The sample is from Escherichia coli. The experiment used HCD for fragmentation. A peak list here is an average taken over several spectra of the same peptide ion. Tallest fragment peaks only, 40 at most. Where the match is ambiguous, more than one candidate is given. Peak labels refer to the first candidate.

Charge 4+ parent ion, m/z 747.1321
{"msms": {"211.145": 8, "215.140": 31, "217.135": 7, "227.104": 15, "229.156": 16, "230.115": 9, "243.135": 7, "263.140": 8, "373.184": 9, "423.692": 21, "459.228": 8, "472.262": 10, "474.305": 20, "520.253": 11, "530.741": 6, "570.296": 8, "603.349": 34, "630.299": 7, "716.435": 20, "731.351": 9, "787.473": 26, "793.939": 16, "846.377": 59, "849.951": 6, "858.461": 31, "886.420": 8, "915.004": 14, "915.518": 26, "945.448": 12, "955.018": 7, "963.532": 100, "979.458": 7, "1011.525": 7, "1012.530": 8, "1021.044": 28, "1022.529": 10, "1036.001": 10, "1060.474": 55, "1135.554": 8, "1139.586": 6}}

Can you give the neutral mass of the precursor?
It is 2984.499 Da, since (m/z − 1.00728) × 4 gives that value.

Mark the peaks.
  474.31 y4
  603.35 y5 +E
  716.44 y6 +I
  787.47 y7 +A
  793.94 y13^2+
  858.46 y14^2+ +E
  915.00 y15^2+ +I
  963.53 y16^2+ +P
  1021.04 y17^2+ +D
  373.18 b3 +SER
  520.25 b4 +F
  731.35 b6 +PN
  846.38 b7 +D
  423.69 b7^2+
  945.45 b8 +V
  1060.47 b9 +D
  530.74 b9^2+
  886.42 b15^2+
  979.46 b16^2+ +W
  1036.00 b17^2+ +L
  1135.55 b19^2+ +QA
  849.95 y14-NH3^2+
  955.02 y16-NH3^2+
  1012.53 y17-NH3^2+
  211.15 int(PI)
  215.14 int(IE-CO)
  243.14 int(IE)
  915.52 y15^2+ isotope

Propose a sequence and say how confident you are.
SERFPNDVDPIETRDWLQAIESVIR
Chance of being right: 99%

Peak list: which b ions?
b3, b4, b6, b7, b8, b9, b15, b16, b17 and b19.